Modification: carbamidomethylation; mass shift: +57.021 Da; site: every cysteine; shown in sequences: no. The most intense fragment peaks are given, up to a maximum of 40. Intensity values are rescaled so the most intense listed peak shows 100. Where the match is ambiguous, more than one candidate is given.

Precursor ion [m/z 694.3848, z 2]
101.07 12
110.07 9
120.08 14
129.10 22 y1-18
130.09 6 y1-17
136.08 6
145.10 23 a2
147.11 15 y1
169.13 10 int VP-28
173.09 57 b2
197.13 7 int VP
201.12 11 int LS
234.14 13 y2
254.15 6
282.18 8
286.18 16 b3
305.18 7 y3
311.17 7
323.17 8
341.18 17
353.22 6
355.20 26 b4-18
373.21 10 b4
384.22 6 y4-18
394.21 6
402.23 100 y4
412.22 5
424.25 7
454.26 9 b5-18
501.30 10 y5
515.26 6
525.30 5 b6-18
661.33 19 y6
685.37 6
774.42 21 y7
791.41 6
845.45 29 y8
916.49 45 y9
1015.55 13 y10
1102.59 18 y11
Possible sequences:
1. TALSVAALCVPASK - 99%
Modifications: only the fixed ones | Elemental formula: C60H106N16O19S | Monoisotopic mass: 1386.7541 Da | Precursor error: +0.7 ppm | Cleavages seen: 12 of 13 | Organism: Homo sapiens | Observed mass: 1386.755 Da

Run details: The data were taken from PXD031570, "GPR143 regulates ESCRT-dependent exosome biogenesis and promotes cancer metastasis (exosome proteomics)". The sample under study is from Homo sapiens. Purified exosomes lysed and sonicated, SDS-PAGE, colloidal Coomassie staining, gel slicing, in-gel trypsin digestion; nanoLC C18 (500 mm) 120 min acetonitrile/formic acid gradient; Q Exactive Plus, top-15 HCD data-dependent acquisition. Recorded for this sample: strain: MCF7; material: exosomes.